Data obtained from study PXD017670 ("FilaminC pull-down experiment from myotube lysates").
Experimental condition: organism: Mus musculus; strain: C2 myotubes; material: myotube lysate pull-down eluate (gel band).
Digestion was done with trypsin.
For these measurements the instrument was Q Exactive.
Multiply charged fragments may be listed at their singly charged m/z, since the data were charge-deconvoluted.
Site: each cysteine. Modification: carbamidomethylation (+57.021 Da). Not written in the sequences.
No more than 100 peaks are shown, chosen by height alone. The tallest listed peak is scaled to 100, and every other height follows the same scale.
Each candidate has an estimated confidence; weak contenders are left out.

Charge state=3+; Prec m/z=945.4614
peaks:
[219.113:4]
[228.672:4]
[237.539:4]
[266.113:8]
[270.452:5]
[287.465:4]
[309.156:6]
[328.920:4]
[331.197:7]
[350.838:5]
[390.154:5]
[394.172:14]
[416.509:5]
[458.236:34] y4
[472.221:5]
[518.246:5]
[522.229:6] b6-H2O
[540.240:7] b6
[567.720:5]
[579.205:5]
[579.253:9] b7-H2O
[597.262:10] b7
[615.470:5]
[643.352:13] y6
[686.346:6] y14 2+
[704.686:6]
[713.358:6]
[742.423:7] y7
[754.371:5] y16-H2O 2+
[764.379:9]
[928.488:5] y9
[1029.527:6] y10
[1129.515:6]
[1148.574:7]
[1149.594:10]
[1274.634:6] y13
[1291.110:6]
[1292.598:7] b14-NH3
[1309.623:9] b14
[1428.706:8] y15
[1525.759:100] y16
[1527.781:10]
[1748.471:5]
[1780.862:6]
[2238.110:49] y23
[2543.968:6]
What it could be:
  GEQGPAGPP(+15.99)GFQGLPGPSGTTGEVGKPGER | 35%
  something else | 65%
Observed mass: 2833.362 Da